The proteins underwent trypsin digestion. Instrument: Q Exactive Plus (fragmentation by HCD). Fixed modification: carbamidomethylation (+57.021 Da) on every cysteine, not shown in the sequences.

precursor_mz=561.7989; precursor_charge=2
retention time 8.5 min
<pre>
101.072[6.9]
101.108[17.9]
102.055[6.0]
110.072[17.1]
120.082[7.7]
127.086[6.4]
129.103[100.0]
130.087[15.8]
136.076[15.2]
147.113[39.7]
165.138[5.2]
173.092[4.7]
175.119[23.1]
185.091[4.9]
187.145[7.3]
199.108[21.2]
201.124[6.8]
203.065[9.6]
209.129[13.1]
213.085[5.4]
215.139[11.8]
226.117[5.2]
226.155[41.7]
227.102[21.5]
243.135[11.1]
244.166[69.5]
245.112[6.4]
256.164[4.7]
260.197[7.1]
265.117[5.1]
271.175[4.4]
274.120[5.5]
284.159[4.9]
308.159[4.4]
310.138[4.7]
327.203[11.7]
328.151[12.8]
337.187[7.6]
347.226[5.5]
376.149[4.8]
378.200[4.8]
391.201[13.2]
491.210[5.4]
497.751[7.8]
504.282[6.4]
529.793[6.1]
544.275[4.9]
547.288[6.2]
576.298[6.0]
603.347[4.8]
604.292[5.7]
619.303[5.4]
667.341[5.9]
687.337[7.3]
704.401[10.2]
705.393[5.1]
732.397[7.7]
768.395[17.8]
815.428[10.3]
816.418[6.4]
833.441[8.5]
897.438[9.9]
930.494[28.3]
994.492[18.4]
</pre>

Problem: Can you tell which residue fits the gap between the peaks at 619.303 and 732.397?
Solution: Between the peaks lies a gap of 113.094, matching leucine or isoleucine (L/I), for which the residue mass is 113.084.

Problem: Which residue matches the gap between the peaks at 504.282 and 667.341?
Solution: Between the peaks lies a gap of 163.059, matching tyrosine (Y), for which the residue mass is 163.063.

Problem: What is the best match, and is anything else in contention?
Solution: KPETYLM[Oxidation]PK (confident, 99%)

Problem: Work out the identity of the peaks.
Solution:
  101.108 a1
  102.055 Imm-E
  129.103 y1-H2O
  130.087 y1-NH3
  136.076 Imm-Y
  147.113 y1
  199.108 int PE-CO
  209.129 b2-NH3
  226.155 b2
  227.102 int PE
  244.166 y2
  265.117 int TY
  310.138 int PET-H2O
  327.203 a3
  328.151 int PET
  337.187 b3-H2O
  378.200 int TYL
  391.201 y3
  491.210 int PETY
  497.751 y8^2
  504.282 y4
  529.793 p-CH4SO^2
  603.347 y5-CH4SO
  604.292 int PETYL
  619.303 b5
  667.341 y5
  704.401 a6
  705.393 a6 iso1
  732.397 b6
  768.395 y6
  815.428 b7-CH4SO
  816.418 b7-CH4SO iso1
  833.441 y7-CH4SO
  897.438 y7
  930.494 y8-CH4SO
  994.492 y8

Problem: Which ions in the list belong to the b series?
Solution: b2, b5 and b6.

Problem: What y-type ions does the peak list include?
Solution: y1, y2, y3, y4, y5, y6, y7 and y8.

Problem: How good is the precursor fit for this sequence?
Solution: A theoretical m/z of 561.7968 puts the error at +3.7 ppm.

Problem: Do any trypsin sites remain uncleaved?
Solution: No missed sites.